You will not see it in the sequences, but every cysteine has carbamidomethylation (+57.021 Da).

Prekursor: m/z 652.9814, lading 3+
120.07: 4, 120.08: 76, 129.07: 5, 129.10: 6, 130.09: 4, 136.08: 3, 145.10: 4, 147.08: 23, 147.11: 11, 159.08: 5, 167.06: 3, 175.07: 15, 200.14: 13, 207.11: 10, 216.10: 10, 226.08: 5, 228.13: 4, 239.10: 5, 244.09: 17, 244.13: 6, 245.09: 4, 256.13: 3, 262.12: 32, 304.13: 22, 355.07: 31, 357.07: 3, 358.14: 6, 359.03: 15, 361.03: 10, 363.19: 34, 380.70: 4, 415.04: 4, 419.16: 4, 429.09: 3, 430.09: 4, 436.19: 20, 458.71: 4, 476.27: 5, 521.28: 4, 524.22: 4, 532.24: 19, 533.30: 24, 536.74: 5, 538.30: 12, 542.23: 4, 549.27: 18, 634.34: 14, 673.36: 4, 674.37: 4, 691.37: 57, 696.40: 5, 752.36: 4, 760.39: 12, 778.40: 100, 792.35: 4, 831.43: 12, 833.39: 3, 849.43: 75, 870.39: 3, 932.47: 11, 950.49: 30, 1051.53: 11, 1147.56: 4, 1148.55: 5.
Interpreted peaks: 147.11 = y1 | 363.19 = y3 | 476.27 = y4 | 533.30 = y5 | 634.34 = y6 | 691.37 = y7 | 778.40 = y8 | 849.43 = y9 | 950.49 = y10 | 1051.53 = y11 | 175.07 = b2 | 436.19 = b4 | 549.27 = b5 | 792.35 = b7 | 129.10 = y1-H2O | 130.09 = y1-NH3 | 673.36 = y7-H2O | 760.39 = y8-H2O | 380.70 = y8-H2O++ | 831.43 = y9-H2O | 932.47 = y10-H2O | 1147.56 = y12-H2O | 1148.55 = y12-NH3 | 304.13 = b3-H2O | 419.16 = b4-NH3 | 532.24 = b5-NH3 | 147.08 = a2 | 521.28 = a5 | 159.08 = internal-AS | 200.14 = internal-NI-CO | 216.10 = internal-NT | 226.08 = internal-NE-H2O | 228.13 = internal-NI | 244.09 = internal-NE | 262.12 = internal-FN | 358.14 = internal-NEN | 120.08 = imm F
Assignment: SSFNINENTTASGTGLSEK [near certain]
PTMs: none | Molecular formula: C80H129N23O34 | Calculated mass: 1955.9072 Da | Precursor mass error: +7.7 ppm | Backbone bonds with an ion: 14 of 18 | Precursor neutral mass: 1955.922 Da

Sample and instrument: Sample origin: Homo sapiens. Frag. method: HCD.